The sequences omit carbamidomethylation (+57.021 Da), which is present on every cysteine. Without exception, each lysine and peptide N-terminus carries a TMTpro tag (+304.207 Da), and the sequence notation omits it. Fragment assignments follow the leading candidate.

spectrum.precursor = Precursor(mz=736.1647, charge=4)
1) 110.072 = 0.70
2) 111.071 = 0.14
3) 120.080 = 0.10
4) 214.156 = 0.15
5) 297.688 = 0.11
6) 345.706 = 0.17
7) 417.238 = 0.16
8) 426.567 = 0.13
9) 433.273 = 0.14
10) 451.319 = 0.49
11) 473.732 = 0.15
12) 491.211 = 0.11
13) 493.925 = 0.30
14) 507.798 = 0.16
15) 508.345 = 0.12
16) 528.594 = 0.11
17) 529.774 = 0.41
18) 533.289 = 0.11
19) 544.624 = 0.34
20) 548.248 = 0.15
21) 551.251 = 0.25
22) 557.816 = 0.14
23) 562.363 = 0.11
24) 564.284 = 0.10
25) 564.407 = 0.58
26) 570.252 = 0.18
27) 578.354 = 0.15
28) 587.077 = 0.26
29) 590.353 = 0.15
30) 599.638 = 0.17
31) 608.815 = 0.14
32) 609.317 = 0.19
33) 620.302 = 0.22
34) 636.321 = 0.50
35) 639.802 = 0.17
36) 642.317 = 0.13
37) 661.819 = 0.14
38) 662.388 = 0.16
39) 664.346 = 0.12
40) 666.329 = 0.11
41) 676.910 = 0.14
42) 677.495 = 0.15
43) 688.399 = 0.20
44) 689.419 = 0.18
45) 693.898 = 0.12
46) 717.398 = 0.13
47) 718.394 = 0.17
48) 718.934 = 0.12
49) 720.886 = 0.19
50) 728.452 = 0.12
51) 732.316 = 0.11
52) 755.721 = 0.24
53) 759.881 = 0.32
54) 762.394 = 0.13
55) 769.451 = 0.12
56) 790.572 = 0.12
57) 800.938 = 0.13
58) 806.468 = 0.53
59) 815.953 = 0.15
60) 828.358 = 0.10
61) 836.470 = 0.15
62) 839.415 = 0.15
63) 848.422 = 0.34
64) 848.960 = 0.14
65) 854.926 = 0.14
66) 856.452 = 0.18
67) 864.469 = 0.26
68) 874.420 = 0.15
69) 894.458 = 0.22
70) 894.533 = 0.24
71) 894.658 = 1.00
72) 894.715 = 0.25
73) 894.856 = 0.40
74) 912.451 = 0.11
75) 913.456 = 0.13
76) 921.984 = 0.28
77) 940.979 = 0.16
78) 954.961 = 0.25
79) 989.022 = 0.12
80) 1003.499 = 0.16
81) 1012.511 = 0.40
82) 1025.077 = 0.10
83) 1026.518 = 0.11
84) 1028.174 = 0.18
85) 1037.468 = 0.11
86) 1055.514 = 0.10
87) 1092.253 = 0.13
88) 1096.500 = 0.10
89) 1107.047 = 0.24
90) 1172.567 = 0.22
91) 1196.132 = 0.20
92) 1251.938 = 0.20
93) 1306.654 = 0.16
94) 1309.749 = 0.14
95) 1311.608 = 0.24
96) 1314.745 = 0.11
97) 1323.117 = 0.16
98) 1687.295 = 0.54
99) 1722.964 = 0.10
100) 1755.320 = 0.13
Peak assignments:
H immonium	110.072
y1	451.319
y2	564.407
b15+++	642.317
b3	662.388
b10++	666.329
y3	677.495
y10-H2O++	728.452
b18+++	755.721
y4	790.572
b13-H2O++	839.415
b13++	848.422
y13-NH3++	894.533
b14++	912.451
b16-H2O++	1003.499
b16++	1012.511
Peptide candidates:
- M[Oxidation]PLATSTDHGHNLQTVQLLIK, probability 99%
Mods: oxidation on M1
Bond coverage: 10 of 20
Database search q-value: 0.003
Source protein: Spectrin beta chain, non-erythrocytic 1 (SPTBN1, Q01082)
Observed mass: 2940.630 Da
Order not shown by the fragments: M1-L3, A4-G10, H11-L13

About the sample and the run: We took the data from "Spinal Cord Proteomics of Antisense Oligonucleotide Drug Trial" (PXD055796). The biological material was derived from Homo sapiens. Conditions of this sample: run type: fraction series; material: spinal cord tissue; extract: high-pH reversed-phase peptide fraction; fraction: 28. Protein digestion was performed with trypsin. Fragmentation by HCD; spectra measured on Orbitrap Astral.